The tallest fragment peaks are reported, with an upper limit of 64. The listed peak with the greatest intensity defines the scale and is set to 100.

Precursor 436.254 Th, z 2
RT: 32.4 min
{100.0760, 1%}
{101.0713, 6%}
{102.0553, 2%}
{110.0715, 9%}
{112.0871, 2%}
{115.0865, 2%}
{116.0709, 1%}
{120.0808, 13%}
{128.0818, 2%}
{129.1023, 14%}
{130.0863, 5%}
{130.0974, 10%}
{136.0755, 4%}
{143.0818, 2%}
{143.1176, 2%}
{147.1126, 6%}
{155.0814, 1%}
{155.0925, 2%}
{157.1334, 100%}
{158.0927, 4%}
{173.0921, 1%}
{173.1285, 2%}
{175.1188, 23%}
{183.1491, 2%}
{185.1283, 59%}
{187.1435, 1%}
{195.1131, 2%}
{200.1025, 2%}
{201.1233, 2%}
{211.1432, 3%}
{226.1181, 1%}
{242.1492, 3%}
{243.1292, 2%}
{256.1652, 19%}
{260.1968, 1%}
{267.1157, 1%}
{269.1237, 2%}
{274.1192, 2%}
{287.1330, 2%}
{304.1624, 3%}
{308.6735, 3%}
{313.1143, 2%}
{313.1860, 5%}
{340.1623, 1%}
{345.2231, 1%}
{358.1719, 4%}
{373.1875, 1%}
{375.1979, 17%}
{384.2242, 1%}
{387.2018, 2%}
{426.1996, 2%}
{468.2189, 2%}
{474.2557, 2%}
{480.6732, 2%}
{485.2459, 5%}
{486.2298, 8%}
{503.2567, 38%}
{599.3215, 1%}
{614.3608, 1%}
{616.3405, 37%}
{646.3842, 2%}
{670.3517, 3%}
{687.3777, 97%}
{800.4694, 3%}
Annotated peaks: 175.1188 = y1 | 304.1624 = y2 | 375.1979 = y3 | 503.2567 = y4 | 616.3405 = y5 | 308.6735 = y5^2+ | 687.3777 = y6 | 800.4694 = y7 | 185.1283 = b2 | 256.1652 = b3 | 158.0927 = y1-NH3 | 287.1330 = y2-NH3 | 358.1719 = y3-NH3 | 485.2459 = y4-H2O | 486.2298 = y4-NH3 | 243.1292 = y4-H2O^2+ | 670.3517 = y6-NH3 | 157.1334 = a2 | 200.1025 = int QA | 242.1492 = int LQ | 313.1860 = int ALQ | 384.2242 = int ALQA | 101.0713 = immonium Q | 102.0553 = immonium E | 112.0871 = immonium R-NH3
Suggested sequence: ALALQAER
Conf.: secure
PTMs: none
Chemical formula: C37H66N12O12
Matched intensity: 80%
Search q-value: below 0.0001
From protein: Nuclear nucleic acid-binding protein C1D (Rrp47, Q9VXL4)
Protein positions: 49-56
Neutral mass: 870.493 Da
Order taken from the database: none

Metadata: Derived from Drosophila melanogaster. Proteins were subjected to digestion with trypsin. Spectra were recorded on Q Exactive using HCD fragmentation.